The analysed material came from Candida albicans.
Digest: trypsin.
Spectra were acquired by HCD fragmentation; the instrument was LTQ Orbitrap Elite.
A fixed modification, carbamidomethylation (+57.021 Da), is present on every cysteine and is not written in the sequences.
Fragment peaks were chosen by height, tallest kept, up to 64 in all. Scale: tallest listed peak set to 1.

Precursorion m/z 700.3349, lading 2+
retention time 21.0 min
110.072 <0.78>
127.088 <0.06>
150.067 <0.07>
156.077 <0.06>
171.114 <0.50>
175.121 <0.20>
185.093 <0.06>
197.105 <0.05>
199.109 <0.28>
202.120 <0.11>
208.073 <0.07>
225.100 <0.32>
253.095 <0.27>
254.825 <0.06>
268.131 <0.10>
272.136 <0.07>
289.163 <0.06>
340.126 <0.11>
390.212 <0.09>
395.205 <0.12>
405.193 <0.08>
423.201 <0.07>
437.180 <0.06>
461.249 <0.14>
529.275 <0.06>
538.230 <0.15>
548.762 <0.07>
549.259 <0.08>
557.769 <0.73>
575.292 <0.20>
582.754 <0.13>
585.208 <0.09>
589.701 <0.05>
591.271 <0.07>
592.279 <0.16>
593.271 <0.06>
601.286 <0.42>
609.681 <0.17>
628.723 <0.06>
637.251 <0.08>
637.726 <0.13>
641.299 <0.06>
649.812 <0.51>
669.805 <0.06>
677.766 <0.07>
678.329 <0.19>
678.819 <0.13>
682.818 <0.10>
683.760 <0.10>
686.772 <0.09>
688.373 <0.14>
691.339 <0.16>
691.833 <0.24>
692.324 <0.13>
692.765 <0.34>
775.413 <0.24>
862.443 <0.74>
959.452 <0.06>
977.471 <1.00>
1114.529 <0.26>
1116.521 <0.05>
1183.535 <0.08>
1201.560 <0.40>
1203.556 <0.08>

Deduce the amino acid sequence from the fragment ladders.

For the precursor at m/z 700.3349 in charge state 2+, the neutral mass is 1398.655 Da.

The y-ion series, read from the C-terminus, with a start of 19.018 (water plus a proton):
y1 175.121: +156.103 = R
y2 289.163: +114.042 = N
y3 390.212: +101.049 = T
y4 461.249: +71.037 = A
y5 575.292: +114.043 = N
y6 688.373: +113.081 = L/I
y7 775.413: +87.040 = S
y8 862.443: +87.030 = S
y9 977.471: +115.028 = D
y10 1114.529: +137.058 = H
y11 1201.560: +87.031 = S
Delta mass, final y ion to intact peptide (MH+): 198.10 = perhaps P + T (order unknown)

b ladder (N-terminus first), start = proton (1.007):
b2 199.109: +198.102 = perhaps P + T (order unknown)
b4 423.201: +224.092 = perhaps H + S (order unknown)
b5 538.230: +115.029 = D

Reading, N- to C-terminus: [198.102]SHDSSLNATNR (unresolved stretches are given as masses). Read L as L or I.

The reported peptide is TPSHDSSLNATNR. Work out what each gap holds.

198.102: TP, 198.100 by calculation
Calculated mass 1398.649 Da; observed 1398.655 Da.

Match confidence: 0.99
Interpreted peaks: 175.12 y1 +R, 289.16 y2 +N, 390.21 y3 +T, 461.25 y4 +A, 575.29 y5 +N, 688.37 y6 +L, 775.41 y7 +S, 862.44 y8 +S, 977.47 y9 +D, 1114.53 y10 +H, 557.77 y10^2, 1201.56 y11 +S, 601.29 y11^2, 649.81 y12^2 +P, 199.11 b2 +TP, 423.20 b4 +SH, 538.23 b5 +D, 272.14 y2-NH3, 959.45 y9-H2O, 548.76 y10-H2O^2, 549.26 y10-NH3^2, 592.28 y11-H2O^2, 641.30 y12-NH3^2, 268.13 b3-H2O, 405.19 b4-H2O, 171.11 a2, 395.21 a4, 185.09 internal PS, 197.11 internal SH-CO, 225.10 internal SH, 253.10 internal HD, 340.13 internal SHD, 437.18 internal PSHD, 110.07 immonium H